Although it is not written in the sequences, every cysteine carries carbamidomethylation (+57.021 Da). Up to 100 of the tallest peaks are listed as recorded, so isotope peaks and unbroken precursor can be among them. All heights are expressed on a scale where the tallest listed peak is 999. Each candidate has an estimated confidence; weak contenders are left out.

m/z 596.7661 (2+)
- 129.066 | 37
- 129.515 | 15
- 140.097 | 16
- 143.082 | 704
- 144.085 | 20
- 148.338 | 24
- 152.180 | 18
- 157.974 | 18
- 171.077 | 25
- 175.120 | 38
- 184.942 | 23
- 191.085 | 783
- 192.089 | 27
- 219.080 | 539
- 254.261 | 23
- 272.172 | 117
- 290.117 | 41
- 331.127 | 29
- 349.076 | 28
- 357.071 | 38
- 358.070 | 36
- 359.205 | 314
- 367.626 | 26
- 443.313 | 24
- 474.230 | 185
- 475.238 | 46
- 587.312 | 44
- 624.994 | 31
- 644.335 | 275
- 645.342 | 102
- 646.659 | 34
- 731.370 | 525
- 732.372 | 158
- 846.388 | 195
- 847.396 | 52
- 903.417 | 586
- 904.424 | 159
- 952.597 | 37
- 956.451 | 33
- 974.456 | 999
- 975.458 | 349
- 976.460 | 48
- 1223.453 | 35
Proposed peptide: SMAGDSGIDSPR, almost certain
PTMs: none
Chemical formula: C46H77N15O20S
Mass error: -1.1 ppm
Cleavages seen: 10 of 11
Protein match: Storkhead-box protein 1 (STOX1, Q6ZVD7)
Precursor neutral mass: 1191.518 Da
Order not shown by the fragments: S1-M2
Assignments: int. AG 129.066, y1 175.120, a2 191.085, a2 isotope 192.089, b2 219.080, y2 272.172, b3 290.117, int. AGDS 331.127, y3 359.205, y4 474.230, y5 587.312, y6 644.335, y6 isotope 645.342, y7 731.370, y7 isotope 732.372, y8 846.388, y8 isotope 847.396, y9 903.417, y9 isotope 904.424, y10-H2O 956.451, y10 974.456, y10 isotope 975.458, y10 2nd isotope 976.460

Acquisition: This sample is of Homo sapiens origin. Ion dissociation was performed by HCD.